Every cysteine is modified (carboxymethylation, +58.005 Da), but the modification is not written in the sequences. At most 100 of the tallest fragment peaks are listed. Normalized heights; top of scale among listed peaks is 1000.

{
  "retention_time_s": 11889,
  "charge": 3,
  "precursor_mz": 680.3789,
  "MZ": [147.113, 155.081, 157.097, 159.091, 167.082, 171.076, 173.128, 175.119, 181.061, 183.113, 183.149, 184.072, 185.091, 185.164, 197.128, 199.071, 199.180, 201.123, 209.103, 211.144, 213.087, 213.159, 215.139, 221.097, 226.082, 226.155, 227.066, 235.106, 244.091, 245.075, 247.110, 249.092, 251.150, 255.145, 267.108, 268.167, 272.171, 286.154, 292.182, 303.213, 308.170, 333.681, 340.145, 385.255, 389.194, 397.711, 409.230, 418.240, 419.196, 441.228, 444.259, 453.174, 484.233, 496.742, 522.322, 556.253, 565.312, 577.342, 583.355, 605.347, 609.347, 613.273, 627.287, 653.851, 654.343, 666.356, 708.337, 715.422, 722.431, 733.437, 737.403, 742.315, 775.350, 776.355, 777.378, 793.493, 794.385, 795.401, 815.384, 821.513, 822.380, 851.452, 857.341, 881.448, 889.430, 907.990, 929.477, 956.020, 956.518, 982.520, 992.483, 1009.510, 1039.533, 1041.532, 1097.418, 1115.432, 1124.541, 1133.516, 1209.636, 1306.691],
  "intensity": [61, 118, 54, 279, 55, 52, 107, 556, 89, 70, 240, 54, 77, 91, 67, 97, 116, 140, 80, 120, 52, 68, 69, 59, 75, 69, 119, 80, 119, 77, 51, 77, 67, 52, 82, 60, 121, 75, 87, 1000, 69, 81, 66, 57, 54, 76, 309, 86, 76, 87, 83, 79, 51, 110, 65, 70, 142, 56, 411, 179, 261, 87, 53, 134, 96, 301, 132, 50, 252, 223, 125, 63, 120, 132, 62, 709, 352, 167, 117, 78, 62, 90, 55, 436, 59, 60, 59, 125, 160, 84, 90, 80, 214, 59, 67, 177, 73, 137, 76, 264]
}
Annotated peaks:
ion	m/z
y(1)	175.12
b(2)	226.16
internal PIG	268.17
y(3)	409.23
b(9) 2+	444.26
y(4)	522.32
y(5)	609.35
y(12) 2+	653.85
b(7)-H2O	715.42
y(6)	722.43
b(7)	733.44
y(18) 2+	956.02
y(18) 2+ M+1	956.52
y(8)	982.52
y(9)	1039.53
y(11)	1209.64
y(12)	1306.69
Top hit: KPIGSLHPGLGCVLSLPHR
Conf.: confident
Modifications: only the fixed ones
Formula: C91H151N27O24S
Calculated mass: 2038.1146 Da
Mass error: +0.1 ppm
Intensity explained: 23%
Backbone bonds with an ion: 12 of 18
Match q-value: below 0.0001
Taxon: Callithrix jacchus
Order not shown by the fragments: I3-H7, C12-V13, P17-H18

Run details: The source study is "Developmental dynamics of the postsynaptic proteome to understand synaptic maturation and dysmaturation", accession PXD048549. The study's record names Callithrix jacchus and Mus musculus. The study tracks how the protein composition of the postsynaptic density changes during brain development in mice (2 to 12 weeks) and common marmosets (0 to 24 months) using label-free proteomics of purified postsynaptic density fractions. This dataset holds a single marmoset brain run, so it supports no within-dataset comparison. Experimental condition: health: normal; time: adult; extract: postsynaptic density fraction. Cleaved with trypsin. Tandem mass spectra were obtained on Q Exactive HF-X by means of HCD fragmentation.